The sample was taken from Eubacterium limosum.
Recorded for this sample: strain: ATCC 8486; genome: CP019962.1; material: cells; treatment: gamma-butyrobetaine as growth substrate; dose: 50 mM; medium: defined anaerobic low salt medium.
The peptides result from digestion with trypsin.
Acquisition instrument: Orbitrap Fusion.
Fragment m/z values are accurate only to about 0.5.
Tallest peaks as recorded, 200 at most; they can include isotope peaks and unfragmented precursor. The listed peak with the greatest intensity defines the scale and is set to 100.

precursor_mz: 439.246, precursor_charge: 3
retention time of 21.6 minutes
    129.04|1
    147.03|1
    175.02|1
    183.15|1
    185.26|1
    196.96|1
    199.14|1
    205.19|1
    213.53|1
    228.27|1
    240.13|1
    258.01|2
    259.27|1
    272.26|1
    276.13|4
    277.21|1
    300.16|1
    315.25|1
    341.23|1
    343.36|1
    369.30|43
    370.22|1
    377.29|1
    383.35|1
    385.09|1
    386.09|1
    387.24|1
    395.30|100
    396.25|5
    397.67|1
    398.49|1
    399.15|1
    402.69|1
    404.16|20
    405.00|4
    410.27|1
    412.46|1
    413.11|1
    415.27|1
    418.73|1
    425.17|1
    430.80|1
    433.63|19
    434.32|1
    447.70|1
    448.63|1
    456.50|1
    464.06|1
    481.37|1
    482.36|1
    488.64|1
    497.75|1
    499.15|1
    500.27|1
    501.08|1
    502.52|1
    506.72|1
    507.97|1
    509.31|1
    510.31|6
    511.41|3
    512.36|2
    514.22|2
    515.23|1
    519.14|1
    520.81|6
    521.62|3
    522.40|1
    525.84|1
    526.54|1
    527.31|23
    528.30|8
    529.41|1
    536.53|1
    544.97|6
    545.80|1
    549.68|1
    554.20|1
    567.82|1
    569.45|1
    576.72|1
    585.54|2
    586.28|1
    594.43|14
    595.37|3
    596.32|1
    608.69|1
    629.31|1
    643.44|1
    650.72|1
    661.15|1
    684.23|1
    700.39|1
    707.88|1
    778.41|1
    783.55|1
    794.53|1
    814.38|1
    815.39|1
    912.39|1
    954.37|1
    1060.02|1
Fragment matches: [(276.13, "y2"), (395.30, "y6++"), (433.63, "precursor-H2O+++"), (510.31, "b5-NH3"), (511.41, "b5-NH3 13C"), (520.81, "b9++"), (527.31, "b5"), (528.30, "b5 13C"), (544.97, "y9++"), (594.43, "y10++")]
What it could be:
1) KVLADIRDEEK (0.99)
PTMs: none
Share of listed intensity explained: 62%
Cleavages seen: 4 of 10
Observed mass: 1314.716 Da
Stretches of unproven order: L3-D5, I6-E9, E10-K11